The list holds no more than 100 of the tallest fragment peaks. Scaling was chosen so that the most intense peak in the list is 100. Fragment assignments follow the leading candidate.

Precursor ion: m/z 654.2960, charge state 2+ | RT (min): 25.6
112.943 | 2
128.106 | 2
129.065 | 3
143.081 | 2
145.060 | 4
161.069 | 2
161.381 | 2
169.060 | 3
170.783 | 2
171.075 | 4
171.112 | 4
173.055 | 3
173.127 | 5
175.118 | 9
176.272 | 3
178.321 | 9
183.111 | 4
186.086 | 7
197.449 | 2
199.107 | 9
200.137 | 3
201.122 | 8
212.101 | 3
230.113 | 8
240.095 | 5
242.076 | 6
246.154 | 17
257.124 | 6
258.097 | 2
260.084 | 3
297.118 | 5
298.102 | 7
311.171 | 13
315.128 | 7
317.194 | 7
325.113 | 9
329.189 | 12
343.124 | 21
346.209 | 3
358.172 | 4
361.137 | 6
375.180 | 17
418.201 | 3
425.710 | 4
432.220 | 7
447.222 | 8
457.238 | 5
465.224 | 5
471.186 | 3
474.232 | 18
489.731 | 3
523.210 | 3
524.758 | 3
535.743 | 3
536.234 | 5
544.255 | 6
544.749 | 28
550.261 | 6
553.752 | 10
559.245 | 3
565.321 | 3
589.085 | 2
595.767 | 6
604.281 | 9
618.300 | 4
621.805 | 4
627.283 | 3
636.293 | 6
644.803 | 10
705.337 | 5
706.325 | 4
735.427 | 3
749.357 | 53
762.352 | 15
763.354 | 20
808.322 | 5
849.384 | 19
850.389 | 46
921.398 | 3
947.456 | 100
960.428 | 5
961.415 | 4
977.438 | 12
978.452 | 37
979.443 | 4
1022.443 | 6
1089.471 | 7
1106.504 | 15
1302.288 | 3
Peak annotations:
a2: 145.060
internal TP-CO: 171.112
b2: 173.055
y1: 175.118
internal TP: 199.107
b3-H2O: 242.076
y2: 246.154
b3: 260.084
b4-H2O: 343.124
b4: 361.137
y7(2+): 375.180
y4: 418.201
y8(2+): 425.710
y9-H2O(2+): 465.224
y9(2+): 474.232
y10(2+): 524.758
b6: 559.245
y7: 749.357
y8: 850.389
y9: 947.456
Proposed sequence: GDSTPTPAYGDAR
Match probability: 99%
Other possibilities: n/a
Bonds covered: 8 of 12
Precursor neutral mass: 1306.577 Da
Apparently also in the isolation window: VTQQSGSWDAAR, 2+, precursor 653.31. Ions: b2 201.122, y3 317.194, y4 432.220, b4 457.238, y5 618.300, y7 762.352, y8 849.384, y9 977.438

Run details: Species listed for the study: Yarrowia lipolytica and Rhodotorula toruloides. Sample details: strain: IFO0880; material: cells; method: label-free data-dependent acquisition, Orbitrap Fusion Lumos. For digestion, trypsin was used. Fragmented by HCD.